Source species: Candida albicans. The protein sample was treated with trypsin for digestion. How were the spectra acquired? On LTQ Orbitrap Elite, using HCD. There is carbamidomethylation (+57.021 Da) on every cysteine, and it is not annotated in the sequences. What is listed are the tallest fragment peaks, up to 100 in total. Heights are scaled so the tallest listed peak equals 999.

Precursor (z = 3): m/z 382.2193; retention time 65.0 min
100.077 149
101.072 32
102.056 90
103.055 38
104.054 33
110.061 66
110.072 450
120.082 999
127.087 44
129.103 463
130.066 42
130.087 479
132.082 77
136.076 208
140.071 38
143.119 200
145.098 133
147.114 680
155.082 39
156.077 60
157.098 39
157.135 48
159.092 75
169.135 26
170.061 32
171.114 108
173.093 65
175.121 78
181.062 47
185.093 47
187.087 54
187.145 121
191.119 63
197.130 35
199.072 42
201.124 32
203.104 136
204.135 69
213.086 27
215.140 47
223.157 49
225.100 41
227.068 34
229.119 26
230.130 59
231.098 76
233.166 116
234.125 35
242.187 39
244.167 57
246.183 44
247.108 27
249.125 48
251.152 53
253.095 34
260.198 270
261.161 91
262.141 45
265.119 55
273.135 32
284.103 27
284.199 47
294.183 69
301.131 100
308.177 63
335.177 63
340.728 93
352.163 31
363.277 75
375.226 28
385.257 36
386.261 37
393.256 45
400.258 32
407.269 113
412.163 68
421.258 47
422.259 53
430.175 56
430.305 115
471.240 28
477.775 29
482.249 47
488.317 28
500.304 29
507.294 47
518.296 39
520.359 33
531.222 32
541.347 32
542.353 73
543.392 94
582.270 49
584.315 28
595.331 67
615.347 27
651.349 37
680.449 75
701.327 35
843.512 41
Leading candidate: ATEYHIGLLK
P(correct): 99%
Formula: C53H85N13O15 | Explained intensity: 43% | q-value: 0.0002 | Protein match: Ribosome-interacting GTPase 2 (CAALFM_C504900CA, Q5AK43) | Organism: Candida albicans | Observed mass: 1143.636 Da | Order not fixed by the main ion series: A1-T2
Fragment ions: 102.056 [imm. E]; 110.072 [imm. H]; 129.103 [y1-H2O]; 130.087 [y1-NH3]; 136.076 [imm. Y]; 145.098 [a2]; 147.114 [y1]; 155.082 [b2-H2O]; 173.093 [b2]; 187.145 [y3++]; 242.187 [y2-H2O]; 260.198 [y2]; 284.199 [int IGL]; 340.728 [y6++]; 412.163 [int EYH-H2O]; 421.258 [int HIGL]; 422.259 [y7++]; 430.175 [int EYH]; 430.305 [y4]; 471.240 [int YHIG]; 477.775 [y8-H2O++]; 531.222 [int TEYH]; 543.392 [y5]; 680.449 [y6]; 843.512 [y7]